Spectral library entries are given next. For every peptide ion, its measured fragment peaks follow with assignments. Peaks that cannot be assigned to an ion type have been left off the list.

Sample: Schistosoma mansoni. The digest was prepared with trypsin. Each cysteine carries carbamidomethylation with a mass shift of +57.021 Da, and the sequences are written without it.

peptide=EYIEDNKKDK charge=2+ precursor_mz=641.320
• 129.103 → 66 y1-18
• 130.087 → 12 y1-17
• 136.076 → 17 Imm-Y
• 147.113 → 20 y1
• 265.119 → 100 a2
• 293.114 → 38 b2
• 632.372 → 42 y5
• 747.400 → 26 y6
• 858.426 → 34 y7-18
• 876.440 → 83 y7
Conf.: 0.99

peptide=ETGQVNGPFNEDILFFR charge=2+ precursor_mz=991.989
• 175.119 → 9 y1
• 186.088 → 39 int. GQ
• 201.123 → 7 int. DI-28
• 213.087 → 7 b2-18
• 229.119 → 7 int. DI
• 231.098 → 13 b2
• 287.135 → 40 int. TGQ
• 322.187 → 12 y2
• 398.168 → 19 b4-18
• 469.255 → 15 y3
• 582.337 → 14 y4
• 695.424 → 22 y5
• 810.450 → 21 y6
• 1053.531 → 19 y8
• 1297.665 → 23 y10
• 1354.681 → 100 y11
• 1451.693 → 32 y12-17
• 1468.723 → 83 y12
Conf.: 0.99

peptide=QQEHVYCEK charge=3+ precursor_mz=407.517
• 101.071 → 5 a1
• 102.055 → 24 Imm-E
• 110.071 → 75 Imm-H
• 129.102 → 90 y1-18
• 130.086 → 32 y1-17
• 133.043 → 9 Imm-C(cam)
• 136.076 → 55 Imm-Y
• 147.113 → 21 y1
• 239.114 → 24 b2-18
• 249.099 → 26 int. EH-18
• 258.145 → 16 y2-18
• 267.108 → 8 int. EH
• 276.156 → 12 y2
• 290.081 → 9 int. CE
• 324.101 → 8 int. YC
• 368.156 → 13 b3-18
• 436.186 → 53 y3
• 505.216 → 23 b4-18
• 506.196 → 8 b4-17
• 599.250 → 100 y4
• 605.271 → 11 b5-17
• 698.317 → 51 y5
Conf.: 0.99

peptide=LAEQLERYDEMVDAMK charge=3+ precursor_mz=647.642
• 136.074 → 12 Imm-Y
• 147.113 → 59 y1
• 157.134 → 100 a2
• 173.092 → 5 int. AE-28
• 185.129 → 73 b2
• 201.087 → 13 int. AE
• 215.103 → 8 int. VD
• 240.098 → 21 int. EQ-18
• 258.109 → 8 int. EQ
• 260.143 → 5 y2-18
• 278.153 → 52 y2
• 286.139 → 5 int. VDA
• 314.171 → 9 b3
• 329.146 → 13 int. AEQ
• 346.144 → 11 int. MVD
• 349.191 → 65 y3
• 442.231 → 4 b4
• 464.218 → 50 y4
• 563.286 → 25 y5
• 564.243 → 8 int. ERYD
• 693.803 → 4 y11^2
• 694.324 → 20 y6
• 805.375 → 6 y13-18^2
• 823.372 → 14 y7
• 870.393 → 10 y14-17^2
• 878.895 → 16 y14^2
• 938.397 → 15 y8
• 1247.580 → 11 b10
• 1499.684 → 9 y12
• 1627.741 → 19 y13
• 1827.814 → 50 y15
Conf.: 0.99